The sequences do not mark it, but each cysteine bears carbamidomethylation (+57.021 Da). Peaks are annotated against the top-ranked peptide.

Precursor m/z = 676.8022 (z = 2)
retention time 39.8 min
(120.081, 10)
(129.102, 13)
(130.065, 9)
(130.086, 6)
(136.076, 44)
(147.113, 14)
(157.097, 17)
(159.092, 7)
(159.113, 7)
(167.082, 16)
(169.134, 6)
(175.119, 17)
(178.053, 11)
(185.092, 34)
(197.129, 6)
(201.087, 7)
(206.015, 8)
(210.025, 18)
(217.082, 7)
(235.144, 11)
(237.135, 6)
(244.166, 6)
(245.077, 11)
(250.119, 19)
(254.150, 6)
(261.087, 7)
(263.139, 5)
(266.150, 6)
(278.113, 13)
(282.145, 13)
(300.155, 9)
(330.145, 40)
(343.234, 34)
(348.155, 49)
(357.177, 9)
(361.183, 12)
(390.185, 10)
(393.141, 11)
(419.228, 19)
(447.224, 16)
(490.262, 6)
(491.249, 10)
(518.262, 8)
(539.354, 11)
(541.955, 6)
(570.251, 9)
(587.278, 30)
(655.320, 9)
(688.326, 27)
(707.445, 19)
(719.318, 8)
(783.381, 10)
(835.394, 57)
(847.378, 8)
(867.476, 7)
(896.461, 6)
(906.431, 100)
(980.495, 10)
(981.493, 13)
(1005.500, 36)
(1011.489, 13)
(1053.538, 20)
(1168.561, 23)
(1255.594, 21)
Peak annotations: 120.081: imm. F | 136.076: imm. Y | 175.119: y1+ | 250.119: a2+ | 261.087: b2-NH3+ | 278.113: b2+ | 393.141: b3+ | 655.320: y5-CH4SO+ | 719.318: y5+ | 783.381: y6-CH4SO+ | 847.378: y6+ | 896.461: y7-CH4SO+ | 1011.489: y8-CH4SO+
Proposed peptide: NYDIQYFSM[Oxidation]R 0.90
Calculated monoisotopic mass: 1351.5867 Da
Matched intensity: 17%
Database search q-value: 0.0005
Species: Homo sapiens
Observed mass: 1351.590 Da

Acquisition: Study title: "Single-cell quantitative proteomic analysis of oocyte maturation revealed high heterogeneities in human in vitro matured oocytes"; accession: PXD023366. The biological material was derived from Homo sapiens. The sample: material: oocyte (single cell); time: germinal vesicle stage; treatment: none (immature). The protein sample was treated with trypsin for digestion. Fragmentation by HCD; spectra measured on Q Exactive HF.